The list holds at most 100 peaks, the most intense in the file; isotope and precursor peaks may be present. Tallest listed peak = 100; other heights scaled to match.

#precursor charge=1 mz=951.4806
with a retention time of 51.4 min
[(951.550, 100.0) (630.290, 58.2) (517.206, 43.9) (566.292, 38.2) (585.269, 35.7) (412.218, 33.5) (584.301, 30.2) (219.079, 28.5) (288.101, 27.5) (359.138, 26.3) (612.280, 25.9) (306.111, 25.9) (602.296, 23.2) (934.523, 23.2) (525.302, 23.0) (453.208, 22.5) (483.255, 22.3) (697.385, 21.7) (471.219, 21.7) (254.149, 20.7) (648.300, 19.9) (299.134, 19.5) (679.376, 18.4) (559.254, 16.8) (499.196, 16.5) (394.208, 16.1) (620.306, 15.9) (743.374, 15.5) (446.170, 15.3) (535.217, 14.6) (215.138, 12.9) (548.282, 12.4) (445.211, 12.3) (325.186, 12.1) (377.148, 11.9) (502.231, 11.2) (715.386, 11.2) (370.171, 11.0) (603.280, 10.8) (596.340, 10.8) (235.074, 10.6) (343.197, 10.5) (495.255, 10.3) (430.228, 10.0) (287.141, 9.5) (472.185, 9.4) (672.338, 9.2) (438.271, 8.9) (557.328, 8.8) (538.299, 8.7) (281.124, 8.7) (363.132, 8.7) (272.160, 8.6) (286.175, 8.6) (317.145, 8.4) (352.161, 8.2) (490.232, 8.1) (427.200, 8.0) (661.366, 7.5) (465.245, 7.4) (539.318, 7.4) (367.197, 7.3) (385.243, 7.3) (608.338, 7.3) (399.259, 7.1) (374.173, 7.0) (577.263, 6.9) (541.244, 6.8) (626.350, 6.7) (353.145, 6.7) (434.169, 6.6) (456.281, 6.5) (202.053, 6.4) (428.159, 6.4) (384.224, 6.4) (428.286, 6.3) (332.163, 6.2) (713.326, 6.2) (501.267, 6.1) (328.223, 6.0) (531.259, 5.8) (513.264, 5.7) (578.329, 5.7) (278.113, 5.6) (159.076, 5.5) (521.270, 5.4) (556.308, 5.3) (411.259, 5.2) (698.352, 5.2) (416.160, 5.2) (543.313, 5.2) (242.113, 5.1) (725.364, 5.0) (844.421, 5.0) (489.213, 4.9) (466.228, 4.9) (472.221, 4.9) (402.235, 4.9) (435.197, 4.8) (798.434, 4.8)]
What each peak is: b2 +AM[+15.9949] at 219.08 | b3 +S at 306.11 | b4 +A at 377.15 | b5 +G at 434.17 | b6 +T at 535.22 | b7 +L at 648.30 | y3-H2O at 286.18 | y4-H2O at 399.26 | y6-H2O at 557.33 | b3-CH4SO at 242.11 | b5-CH4SO at 370.17 | b5-H2O at 416.16 | b6-CH4SO at 471.22 | b6-H2O at 517.21 | b7-CH4SO at 584.30 | b7-H2O at 630.29 | b8-CH4SO at 697.39 | b8-H2O at 743.37 | b9-CH4SO at 798.43 | b9-H2O at 844.42 | a3 at 278.11 | a7 at 620.31 | GTL-H2O internal at 254.15 | GTL internal at 272.16 | SAGT internal at 317.15 | TLL internal at 328.22 | AGTL internal at 343.20 | M[+15.9949]SAG internal at 363.13 | GTLL internal at 385.24 | b6-CH4SO 13C at 472.22
Top hit: AM[+15.9949]SAGTLLTA (secure)
Modified residues: oxidation on M2
Chemical formula: C39H70N10O15S
Mass error: -1.0 ppm
Bonds covered: 6 of 9
Protein match: Myelin-associated neurite-outgrowth inhibitor (FAM168B, A1KXE4)
Observed mass: 950.473 Da
Residues the ladder does not order: A1-M2, L8-A10

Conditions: The sample is from Homo sapiens. The peptides under study were measured in the absence of a protease digestion step. The peptides were measured on Orbitrap Fusion.